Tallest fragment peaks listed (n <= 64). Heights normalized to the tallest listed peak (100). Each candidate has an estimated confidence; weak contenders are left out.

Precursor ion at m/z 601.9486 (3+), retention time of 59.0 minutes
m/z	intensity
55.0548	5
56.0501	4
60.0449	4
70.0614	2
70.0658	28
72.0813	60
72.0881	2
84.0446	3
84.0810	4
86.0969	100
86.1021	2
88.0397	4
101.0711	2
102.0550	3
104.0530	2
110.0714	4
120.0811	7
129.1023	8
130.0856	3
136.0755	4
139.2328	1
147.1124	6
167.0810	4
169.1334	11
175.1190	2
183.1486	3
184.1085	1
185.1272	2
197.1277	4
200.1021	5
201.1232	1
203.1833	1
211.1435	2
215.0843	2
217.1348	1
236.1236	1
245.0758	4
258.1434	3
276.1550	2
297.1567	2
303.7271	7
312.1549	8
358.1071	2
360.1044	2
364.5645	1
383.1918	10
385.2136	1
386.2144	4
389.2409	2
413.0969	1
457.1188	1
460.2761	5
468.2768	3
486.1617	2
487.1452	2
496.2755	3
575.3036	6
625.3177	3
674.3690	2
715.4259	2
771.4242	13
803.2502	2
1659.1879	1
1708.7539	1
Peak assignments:
147.1124	y_1+ +K
276.1550	y_2+ +E
389.2409	y_3+ +L
460.2761	y_4+ +A
575.3036	y_5+ +D
674.3690	y_6+ +V
771.4242	y_7+ +P
386.2144	y_7++
129.1023	y_1-H2O+
130.0856	y_1-NH3+
258.1434	y_2-H2O+
358.1071	b_3-NH3+
486.1617	b_4-H2O+
487.1452	b_4-NH3+
803.2502	b_7-H2O+
101.0711	a_1+
169.1334	internal PV-CO
183.1486	internal LP-CO
185.1272	internal AL
197.1277	internal PV
211.1435	internal LP
245.0758	internal DE
312.1549	internal PVD
360.1044	internal DED
383.1918	internal PVDA
496.2755	internal PVDAL
625.3177	internal PVDALE
60.0449	immonium S
70.0658	immonium P
72.0813	immonium V
84.0446	immonium E-H2O
84.0810	immonium K-NH3
86.0969	immonium L/I
88.0397	immonium D
102.0550	immonium E
104.0530	immonium M
Matches:
1. QMDEDDSVLPVDALEK - 90%
Mods: none | Chemical formula: C75H122N18O31S | Calculated monoisotopic mass: 1802.8244 Da | Matched intensity: 82% | Bonds covered: 7 of 15 | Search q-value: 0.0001 | Measured neutral mass: 1802.824 Da | Residues the ladder does not order: Q1-L9

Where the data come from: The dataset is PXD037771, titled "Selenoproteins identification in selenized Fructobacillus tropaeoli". Source organism: Fructobacillus tropaeoli. Recorded for this sample: strain: CRL 2034; material: cell-free extract; medium: MRSf; time: 24 h growth; extract: size-exclusion chromatography selenium peak fraction, trypsin digest. Proteins were subjected to digestion with trypsin. For these measurements the instrument was Q Exactive HF and fragmentation was done by HCD.